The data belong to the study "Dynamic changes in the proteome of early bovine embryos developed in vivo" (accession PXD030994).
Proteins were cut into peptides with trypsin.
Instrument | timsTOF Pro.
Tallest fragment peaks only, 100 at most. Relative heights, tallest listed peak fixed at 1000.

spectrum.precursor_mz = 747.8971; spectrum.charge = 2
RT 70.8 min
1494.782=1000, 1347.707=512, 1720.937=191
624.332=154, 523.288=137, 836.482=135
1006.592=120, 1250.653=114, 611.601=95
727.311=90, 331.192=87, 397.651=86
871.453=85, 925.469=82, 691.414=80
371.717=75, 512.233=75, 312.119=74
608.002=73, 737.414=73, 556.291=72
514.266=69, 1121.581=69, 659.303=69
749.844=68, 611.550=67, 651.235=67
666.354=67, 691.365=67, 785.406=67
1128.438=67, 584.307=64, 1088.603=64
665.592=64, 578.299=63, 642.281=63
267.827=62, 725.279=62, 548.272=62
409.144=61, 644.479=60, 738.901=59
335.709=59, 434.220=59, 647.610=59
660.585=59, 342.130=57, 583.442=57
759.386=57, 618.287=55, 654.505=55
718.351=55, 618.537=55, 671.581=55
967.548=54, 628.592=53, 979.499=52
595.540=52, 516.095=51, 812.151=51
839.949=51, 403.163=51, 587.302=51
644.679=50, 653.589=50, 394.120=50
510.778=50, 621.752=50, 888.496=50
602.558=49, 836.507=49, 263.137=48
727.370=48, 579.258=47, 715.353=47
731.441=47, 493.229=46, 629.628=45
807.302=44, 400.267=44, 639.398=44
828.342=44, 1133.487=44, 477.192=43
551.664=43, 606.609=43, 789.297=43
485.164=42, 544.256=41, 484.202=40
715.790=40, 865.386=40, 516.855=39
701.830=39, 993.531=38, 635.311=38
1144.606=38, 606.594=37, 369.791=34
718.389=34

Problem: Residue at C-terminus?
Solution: K = lysine.

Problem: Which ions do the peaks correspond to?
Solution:
523.288  y4
624.332  y5
737.414  y6
836.482  y7
1006.592  y9
1250.653  y11
1347.707  y12
659.303  b6
871.453  b8
1494.782  parent

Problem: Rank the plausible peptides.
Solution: FPEDGIVITQTFK [confident]

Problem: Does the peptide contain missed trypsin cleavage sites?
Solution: The peptide contains none.